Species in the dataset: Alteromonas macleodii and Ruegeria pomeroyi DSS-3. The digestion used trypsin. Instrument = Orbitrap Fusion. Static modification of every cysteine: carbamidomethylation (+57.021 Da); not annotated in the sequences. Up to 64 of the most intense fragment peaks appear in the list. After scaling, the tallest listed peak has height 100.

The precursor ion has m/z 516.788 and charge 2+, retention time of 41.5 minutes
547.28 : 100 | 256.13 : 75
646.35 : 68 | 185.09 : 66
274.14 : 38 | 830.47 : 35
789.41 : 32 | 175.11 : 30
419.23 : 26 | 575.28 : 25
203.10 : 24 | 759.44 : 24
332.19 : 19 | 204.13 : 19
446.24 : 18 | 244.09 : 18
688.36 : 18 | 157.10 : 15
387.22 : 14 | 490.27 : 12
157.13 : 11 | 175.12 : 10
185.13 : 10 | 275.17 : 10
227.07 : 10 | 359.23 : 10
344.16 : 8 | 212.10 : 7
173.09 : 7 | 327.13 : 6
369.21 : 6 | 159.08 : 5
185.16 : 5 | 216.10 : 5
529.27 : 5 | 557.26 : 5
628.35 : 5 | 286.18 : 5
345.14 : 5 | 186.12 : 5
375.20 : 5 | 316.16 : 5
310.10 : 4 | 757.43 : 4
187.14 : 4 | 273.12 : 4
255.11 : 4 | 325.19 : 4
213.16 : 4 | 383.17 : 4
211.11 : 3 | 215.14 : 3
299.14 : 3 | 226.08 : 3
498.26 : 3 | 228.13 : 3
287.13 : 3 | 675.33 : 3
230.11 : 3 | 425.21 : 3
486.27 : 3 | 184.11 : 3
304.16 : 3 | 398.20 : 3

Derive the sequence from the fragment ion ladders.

Neutral mass 1031.561 Da (precursor m/z 516.788, 2+).

The y ions, taken from the C-terminus, build up from water plus a proton (19.018):
y2 204.13: +185.11 = a gap, perhaps G + K
y3 275.17: +71.04 = A
y4 332.19: +57.02 = G
y5 419.23: +87.04 = S
y6 490.27: +71.04 = A
y7 547.28: +57.01 = G
y8 646.35: +99.07 = V
y9 759.44: +113.09 = L/I
y10 830.47: +71.03 = A
From the final y ion to the full peptide (MH+): 202.10 = possibly T + T

Stepping through the b ions from the N-terminus, beginning from a proton (1.007):
b2 203.10: +202.09 = a gap, perhaps A + M, or T + T
b3 274.14: +71.04 = A
b4 387.22: +113.08 = L/I

Result: <gap 202.09>ALVGASGA<gap 185.11>, incomplete where a mass is shown. L is written for L/I.

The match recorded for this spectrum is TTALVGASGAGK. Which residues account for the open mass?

TT weighs 202.095, for the gap of 202.09.
GK weighs 185.116, for the gap of 185.11.
Whole peptide: calculated 1031.561 Da, measured 1031.561.

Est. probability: 99%
What each peak is: 157.10 -> int. VG, 157.13 -> int. AL-CO, 159.08 -> int. AS, 173.09 -> int. TA, 175.11 -> a2, 185.09 -> b2-H2O, 185.13 -> int. AL, 185.16 -> int. LV-CO, 186.12 -> y2-H2O, 203.10 -> b2, 204.13 -> y2, 213.16 -> int. LV, 216.10 -> int. GAS, 228.13 -> int. VGA, 256.13 -> b3-H2O, 273.12 -> int. GASG, 274.14 -> b3, 275.17 -> y3, 286.18 -> int. TAL, 287.13 -> int. ASGA, 332.19 -> y4, 359.23 -> a4, 369.21 -> b4-H2O, 387.22 -> b4, 419.23 -> y5, 490.27 -> y6, 529.27 -> y7-H2O, 547.28 -> y7, 628.35 -> y8-H2O, 646.35 -> y8, 759.44 -> y9, 830.47 -> y10